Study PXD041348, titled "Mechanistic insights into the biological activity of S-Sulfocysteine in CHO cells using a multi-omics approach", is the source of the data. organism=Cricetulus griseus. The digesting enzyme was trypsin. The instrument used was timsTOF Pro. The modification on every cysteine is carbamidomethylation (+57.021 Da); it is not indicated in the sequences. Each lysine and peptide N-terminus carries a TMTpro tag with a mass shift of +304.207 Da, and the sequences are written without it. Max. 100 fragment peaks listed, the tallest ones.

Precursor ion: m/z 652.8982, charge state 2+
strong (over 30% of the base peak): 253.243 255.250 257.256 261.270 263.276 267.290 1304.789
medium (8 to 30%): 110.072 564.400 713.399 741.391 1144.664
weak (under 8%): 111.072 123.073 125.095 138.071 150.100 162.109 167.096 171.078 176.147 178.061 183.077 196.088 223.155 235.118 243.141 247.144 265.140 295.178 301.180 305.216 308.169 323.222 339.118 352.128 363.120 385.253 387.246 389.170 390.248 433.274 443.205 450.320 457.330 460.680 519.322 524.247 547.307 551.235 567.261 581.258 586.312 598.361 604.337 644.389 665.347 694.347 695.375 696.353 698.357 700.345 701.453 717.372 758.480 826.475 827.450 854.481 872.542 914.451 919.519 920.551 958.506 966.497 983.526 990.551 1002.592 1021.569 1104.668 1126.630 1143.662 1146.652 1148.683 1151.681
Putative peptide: no peptide assigned